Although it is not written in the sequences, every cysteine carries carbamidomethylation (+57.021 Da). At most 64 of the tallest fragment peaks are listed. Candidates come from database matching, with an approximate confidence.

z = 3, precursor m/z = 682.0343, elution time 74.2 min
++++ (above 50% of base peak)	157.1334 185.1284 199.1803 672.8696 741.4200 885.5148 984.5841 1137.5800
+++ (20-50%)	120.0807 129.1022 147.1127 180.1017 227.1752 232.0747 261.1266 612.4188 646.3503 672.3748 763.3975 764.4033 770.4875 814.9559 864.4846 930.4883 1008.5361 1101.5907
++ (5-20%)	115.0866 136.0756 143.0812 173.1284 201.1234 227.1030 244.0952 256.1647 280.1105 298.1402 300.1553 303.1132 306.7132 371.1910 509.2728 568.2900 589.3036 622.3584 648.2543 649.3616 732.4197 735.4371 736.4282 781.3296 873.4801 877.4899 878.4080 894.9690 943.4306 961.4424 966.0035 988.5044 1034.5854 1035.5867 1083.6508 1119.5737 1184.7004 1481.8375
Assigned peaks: 147.1127 y(1), 612.4188 y(5), 306.7132 y(5)^2, 770.4875 y(7), 885.5148 y(8), 984.5841 y(9), 1083.6508 y(10), 1184.7004 y(11), 1481.8375 y(14), 741.4200 y(14)^2, 814.9559 y(15)^2, 894.9690 y(16)^2, 930.4883 y(17)^2, 966.0035 y(18)^2, 185.1284 b(2), 256.1647 b(3), 961.4424 b(9), 129.1022 y(1)-H2O, 732.4197 y(14)-H2O^2, 943.4306 b(9)-H2O, 157.1334 a(2), 115.0866 int AA-CO, 143.0812 int AA, 173.1284 int TV-CO, 201.1234 int TV, 227.1030 int PE, 232.0747 int AC, 298.1402 int PEA, 303.1132 int AAC, 371.1910 int VVN[Deamidated]G, 120.0807 imm(F)
Match: LAACFPEATVVN[Deamidated]GTPVIRK
P(correct): 0.99
Modifications: deamidation on N12 | Elemental formula: C91H150N24O27S | Calculated mass: 2043.0823 Da | Mass error: -0.6 ppm | Matched intensity: 54% | Bond coverage: 12 of 18 | Neutral mass: 2043.081 Da | Order taken from the database: P6-A8, G13-T14, P15-R18

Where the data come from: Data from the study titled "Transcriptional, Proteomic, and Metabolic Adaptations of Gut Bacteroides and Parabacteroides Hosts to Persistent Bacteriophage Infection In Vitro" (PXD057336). Enzyme: trypsin. Acquisition details: instrument Orbitrap Exploris 480, fragmentation HCD.